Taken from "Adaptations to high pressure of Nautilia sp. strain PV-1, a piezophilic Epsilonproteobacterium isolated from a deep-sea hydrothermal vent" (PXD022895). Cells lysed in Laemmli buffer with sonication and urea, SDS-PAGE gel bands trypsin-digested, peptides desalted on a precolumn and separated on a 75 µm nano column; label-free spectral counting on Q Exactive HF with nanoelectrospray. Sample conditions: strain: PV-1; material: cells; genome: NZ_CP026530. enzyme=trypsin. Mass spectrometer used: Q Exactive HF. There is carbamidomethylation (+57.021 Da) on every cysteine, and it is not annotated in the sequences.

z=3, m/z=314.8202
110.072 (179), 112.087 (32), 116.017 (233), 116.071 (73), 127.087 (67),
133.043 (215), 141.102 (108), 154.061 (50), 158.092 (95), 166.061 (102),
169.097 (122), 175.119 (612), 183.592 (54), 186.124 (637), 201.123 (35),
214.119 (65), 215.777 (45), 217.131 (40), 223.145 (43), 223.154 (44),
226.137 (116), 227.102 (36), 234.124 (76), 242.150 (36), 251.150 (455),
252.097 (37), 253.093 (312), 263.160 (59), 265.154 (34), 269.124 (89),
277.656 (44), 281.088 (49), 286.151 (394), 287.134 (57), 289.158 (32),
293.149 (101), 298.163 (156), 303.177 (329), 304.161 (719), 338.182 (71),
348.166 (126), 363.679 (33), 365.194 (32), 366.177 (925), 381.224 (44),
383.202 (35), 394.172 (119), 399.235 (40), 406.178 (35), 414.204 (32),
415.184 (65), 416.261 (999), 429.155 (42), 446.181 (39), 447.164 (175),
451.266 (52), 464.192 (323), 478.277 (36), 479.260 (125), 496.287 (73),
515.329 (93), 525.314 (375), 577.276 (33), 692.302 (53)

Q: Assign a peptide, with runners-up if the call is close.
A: IHDLCER
Conf.: 99%
Runners-up: n/a

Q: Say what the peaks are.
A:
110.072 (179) [imm H], 112.087 (32) [imm R-NH3], 116.017 (233) [n/a], 116.071 (73) [n/a], 127.087 (67) [n/a],
133.043 (215) [imm C(cam)], 141.102 (108) [n/a], 154.061 (50) [n/a], 158.092 (95) [y1-NH3], 166.061 (102) [n/a],
169.097 (122) [n/a], 175.119 (612) [y1], 183.592 (54) [b3++], 186.124 (637) [n/a], 201.123 (35) [n/a],
214.119 (65) [n/a], 215.777 (45) [n/a], 217.131 (40) [n/a], 223.145 (43) [n/a], 223.154 (44) [a2],
226.137 (116) [n/a], 227.102 (36) [n/a], 234.124 (76) [n/a], 242.150 (36) [n/a], 251.150 (455) [b2],
252.097 (37) [n/a], 253.093 (312) [HD internal], 263.160 (59) [n/a], 265.154 (34) [n/a], 269.124 (89) [n/a],
277.656 (44) [n/a], 281.088 (49) [n/a], 286.151 (394) [y2-H2O], 287.134 (57) [y2-NH3], 289.158 (32) [n/a],
293.149 (101) [n/a], 298.163 (156) [n/a], 303.177 (329) [n/a], 304.161 (719) [y2], 338.182 (71) [a3],
348.166 (126) [b3-H2O], 363.679 (33) [n/a], 365.194 (32) [n/a], 366.177 (925) [b3], 381.224 (44) [n/a],
383.202 (35) [n/a], 394.172 (119) [n/a], 399.235 (40) [n/a], 406.178 (35) [y6-H2O++], 414.204 (32) [n/a],
415.184 (65) [y6++], 416.261 (999) [n/a], 429.155 (42) [n/a], 446.181 (39) [y3-H2O], 447.164 (175) [y3-NH3],
451.266 (52) [a4], 464.192 (323) [y3], 478.277 (36) [n/a], 479.260 (125) [b4], 496.287 (73) [n/a],
515.329 (93) [n/a], 525.314 (375) [n/a], 577.276 (33) [y4], 692.302 (53) [y5]

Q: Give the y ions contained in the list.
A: y1, y2, y3, y4, y5 and y6.

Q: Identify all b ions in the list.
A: b2, b3 and b4.

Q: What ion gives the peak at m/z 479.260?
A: Ion b4 is the peak at m/z 479.260: the first 4 residues (IHDL), charge 1+.

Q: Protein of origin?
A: Quinone-reactive Ni/Fe-hydrogenase small chain (NAMH_0574, B9L8N2, Nautilia profundicola), residues 252 to 258.